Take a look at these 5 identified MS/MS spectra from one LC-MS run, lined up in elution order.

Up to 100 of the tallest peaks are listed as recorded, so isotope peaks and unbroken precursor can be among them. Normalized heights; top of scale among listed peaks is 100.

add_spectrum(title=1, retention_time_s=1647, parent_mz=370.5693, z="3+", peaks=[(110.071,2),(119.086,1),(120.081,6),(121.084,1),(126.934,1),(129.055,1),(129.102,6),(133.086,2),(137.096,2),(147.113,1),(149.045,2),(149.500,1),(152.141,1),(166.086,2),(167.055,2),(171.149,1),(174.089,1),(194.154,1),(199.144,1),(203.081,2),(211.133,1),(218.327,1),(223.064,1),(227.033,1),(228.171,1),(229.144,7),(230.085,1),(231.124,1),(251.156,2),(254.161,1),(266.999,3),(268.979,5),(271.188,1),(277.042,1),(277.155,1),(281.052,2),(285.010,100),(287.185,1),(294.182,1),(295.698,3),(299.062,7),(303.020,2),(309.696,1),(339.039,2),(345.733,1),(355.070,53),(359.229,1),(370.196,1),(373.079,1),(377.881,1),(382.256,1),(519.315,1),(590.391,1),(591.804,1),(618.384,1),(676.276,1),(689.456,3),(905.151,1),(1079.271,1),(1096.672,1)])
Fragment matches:
166.09 → y1 +F
294.18 → y2 +K
254.16 → b2 +RP
382.26 → b3 +K
519.32 → b4 +H
618.38 → b5 +V
309.70 → b5^2
359.23 → b6^2 +V
277.16 → y2-NH3
251.16 → b4-H2O^2
590.39 → a5
110.07 → imm H
120.08 → imm F
121.08 → imm F iso1
Possible peptides: {"RPKHVVVKF": 0.90}

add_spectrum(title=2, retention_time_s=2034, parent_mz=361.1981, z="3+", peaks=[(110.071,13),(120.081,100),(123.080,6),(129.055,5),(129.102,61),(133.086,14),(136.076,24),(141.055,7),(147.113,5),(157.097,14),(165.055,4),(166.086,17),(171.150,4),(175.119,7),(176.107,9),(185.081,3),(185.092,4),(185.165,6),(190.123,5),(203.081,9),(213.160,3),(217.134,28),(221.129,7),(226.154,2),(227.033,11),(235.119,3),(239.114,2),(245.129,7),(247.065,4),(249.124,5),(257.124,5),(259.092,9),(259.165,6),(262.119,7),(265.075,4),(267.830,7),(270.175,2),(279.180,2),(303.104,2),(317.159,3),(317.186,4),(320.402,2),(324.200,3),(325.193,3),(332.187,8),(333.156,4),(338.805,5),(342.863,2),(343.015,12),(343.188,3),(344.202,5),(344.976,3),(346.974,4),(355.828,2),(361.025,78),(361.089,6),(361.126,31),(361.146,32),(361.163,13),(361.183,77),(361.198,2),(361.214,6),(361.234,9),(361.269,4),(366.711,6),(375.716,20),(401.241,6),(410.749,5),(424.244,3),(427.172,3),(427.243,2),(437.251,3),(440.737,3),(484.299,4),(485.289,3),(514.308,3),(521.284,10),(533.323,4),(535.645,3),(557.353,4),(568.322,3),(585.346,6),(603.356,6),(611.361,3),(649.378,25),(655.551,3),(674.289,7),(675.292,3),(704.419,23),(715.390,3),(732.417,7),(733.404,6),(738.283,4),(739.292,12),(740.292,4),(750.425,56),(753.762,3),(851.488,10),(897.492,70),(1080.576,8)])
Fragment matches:
166.09 → y1 +F
521.28 → y4 +RQA
649.38 → y5 +K
325.19 → y5^2
750.43 → y6 +T
375.72 → y6^2
897.49 → y7 +F
332.19 → y8^3 +P
185.09 → b2 +SP
732.42 → y6-H2O
733.40 → y6-NH3
366.71 → y6-H2O^2
440.74 → y7-NH3^2
157.10 → a2
361.20 → prec^3
217.13 → int PF-CO
221.13 → int FT-CO
245.13 → int PF
249.12 → int FT
484.30 → int KRQA
514.31 → int TKRQ
533.32 → int FTKR
120.08 → imm F
Possible peptides: {"SPFTKRQAF": 0.99}

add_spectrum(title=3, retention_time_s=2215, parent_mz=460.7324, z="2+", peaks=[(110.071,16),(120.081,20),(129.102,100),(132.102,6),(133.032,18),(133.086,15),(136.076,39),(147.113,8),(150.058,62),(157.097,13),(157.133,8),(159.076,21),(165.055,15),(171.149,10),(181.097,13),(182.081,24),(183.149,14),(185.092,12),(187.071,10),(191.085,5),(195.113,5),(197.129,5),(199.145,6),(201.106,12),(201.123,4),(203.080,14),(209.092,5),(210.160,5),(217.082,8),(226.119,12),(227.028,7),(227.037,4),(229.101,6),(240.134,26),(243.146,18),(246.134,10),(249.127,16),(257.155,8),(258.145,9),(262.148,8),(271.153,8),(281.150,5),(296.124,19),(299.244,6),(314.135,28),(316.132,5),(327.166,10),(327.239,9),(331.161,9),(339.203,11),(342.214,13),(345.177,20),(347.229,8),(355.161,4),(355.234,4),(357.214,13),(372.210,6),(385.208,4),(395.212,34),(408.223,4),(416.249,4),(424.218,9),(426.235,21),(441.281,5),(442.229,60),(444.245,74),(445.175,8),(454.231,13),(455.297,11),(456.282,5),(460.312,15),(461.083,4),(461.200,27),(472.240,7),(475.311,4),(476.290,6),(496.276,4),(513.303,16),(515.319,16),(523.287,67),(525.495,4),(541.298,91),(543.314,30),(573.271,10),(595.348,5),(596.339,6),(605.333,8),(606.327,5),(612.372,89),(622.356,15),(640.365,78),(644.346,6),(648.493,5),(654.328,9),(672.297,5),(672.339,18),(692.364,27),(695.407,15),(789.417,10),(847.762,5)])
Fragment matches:
150.06 → y1 +M
249.13 → y2 +V
476.29 → y4 +KV
605.33 → y5 +E
692.36 → y6 +S
789.42 → y7 +P
395.21 → y7^2
229.10 → b2 +MP
316.13 → b3 +S
445.18 → b4 +E
573.27 → b5 +K
672.34 → b6 +V
654.33 → b6-H2O
201.11 → a2
644.35 → a6
Possible peptides: {"MPSEKVVM": 0.90}

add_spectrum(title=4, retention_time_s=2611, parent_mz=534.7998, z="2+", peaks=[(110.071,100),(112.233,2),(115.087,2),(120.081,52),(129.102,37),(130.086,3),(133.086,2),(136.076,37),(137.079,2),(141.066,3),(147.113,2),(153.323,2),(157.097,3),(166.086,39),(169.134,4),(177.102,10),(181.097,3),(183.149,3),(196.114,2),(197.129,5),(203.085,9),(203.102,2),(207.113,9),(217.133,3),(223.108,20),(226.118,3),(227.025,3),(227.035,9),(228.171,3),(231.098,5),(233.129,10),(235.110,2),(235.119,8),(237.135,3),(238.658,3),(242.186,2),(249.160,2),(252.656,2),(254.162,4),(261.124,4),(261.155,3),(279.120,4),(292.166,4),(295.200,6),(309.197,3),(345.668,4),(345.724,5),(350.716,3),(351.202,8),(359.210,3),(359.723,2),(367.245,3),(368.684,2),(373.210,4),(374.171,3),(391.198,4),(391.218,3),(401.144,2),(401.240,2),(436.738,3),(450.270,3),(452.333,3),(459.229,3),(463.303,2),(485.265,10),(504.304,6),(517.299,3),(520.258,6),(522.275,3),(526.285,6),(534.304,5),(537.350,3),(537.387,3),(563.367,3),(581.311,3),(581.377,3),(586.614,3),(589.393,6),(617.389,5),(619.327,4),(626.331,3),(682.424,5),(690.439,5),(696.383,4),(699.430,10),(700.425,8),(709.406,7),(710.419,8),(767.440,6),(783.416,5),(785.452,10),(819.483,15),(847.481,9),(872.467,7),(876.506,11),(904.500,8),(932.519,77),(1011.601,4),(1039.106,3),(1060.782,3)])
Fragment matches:
166.09 → y1 +F
223.11 → y2 +G
351.20 → y3 +K
450.27 → y4 +V
581.31 → y5 +M
709.41 → y6 +K
872.47 → y7 +Y
436.74 → y7^2
485.27 → y8^2 +P
197.13 → b2 +VP
619.33 → b5 +YKM
169.13 → a2
526.29 → prec-NH3^2
359.21 → int KMV
520.26 → int PYKM
522.28 → int YKMV
120.08 → imm F
136.08 → imm Y
137.08 → imm Y iso1
Possible peptides: {"VPYKMVKGF": 0.99}
Probable second peptide in the scan: HPRIITEGF (2+), giving b2 235.12, b3 391.22, b4 504.30, b5 617.39, b7 847.48, b8 904.50, y8 932.52

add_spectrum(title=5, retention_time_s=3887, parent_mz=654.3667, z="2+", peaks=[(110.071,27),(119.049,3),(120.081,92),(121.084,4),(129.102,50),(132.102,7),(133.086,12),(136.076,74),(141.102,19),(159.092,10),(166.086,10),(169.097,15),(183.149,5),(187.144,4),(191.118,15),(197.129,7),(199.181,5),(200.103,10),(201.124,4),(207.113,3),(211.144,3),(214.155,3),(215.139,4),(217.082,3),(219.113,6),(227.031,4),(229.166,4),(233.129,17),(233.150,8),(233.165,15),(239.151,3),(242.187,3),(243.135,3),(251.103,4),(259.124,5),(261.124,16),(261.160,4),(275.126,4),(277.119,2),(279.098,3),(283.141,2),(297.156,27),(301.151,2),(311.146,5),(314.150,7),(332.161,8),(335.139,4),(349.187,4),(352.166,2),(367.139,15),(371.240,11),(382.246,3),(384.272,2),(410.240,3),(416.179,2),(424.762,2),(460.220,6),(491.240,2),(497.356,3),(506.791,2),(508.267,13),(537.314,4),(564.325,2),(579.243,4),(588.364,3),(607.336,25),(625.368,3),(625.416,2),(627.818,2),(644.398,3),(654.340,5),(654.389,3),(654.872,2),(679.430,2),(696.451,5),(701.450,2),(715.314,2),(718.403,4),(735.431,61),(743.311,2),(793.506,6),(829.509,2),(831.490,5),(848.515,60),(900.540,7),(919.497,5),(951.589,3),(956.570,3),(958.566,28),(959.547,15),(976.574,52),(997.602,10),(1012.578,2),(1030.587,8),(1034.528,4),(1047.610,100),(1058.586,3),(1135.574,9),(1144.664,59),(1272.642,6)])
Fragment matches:
166.09 → y1 +F
352.17 → y2 +W
508.27 → y3 +R
607.34 → y4 +V
735.43 → y5 +K
848.52 → y6 +I
424.76 → y6^2
976.57 → y7 +Q
1047.61 → y8 +A
1144.66 → y9 +P
261.12 → b2 +YP
332.16 → b3 +A
460.22 → b4 +Q
956.57 → b8
491.24 → y3-NH3
718.40 → y5-NH3
831.49 → y6-NH3
959.55 → y7-NH3
1030.59 → y8-NH3
564.33 → y9-NH3^2
314.15 → b3-H2O
233.13 → a2
141.10 → int PA-CO
169.10 → int PA
200.10 → int AQ
242.19 → int IK
297.16 → int PAQ
384.27 → int KVR
410.24 → int PAQI
497.36 → int IKVR
120.08 → imm F
136.08 → imm Y
159.09 → imm W
121.08 → imm F iso1
Possible peptides: {"YPAQIKVRWF": 0.99}

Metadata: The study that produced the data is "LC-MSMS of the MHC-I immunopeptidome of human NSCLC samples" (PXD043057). The sample is from Homo sapiens. Sample conditions: material: lung tumor tissue; clinical group: non-small cell lung carcinoma; extract: MHC class I immunoprecipitation (W6/32), eluted peptides. No protease digestion was performed before the peptides were measured. Note that the instrument was orbitrap.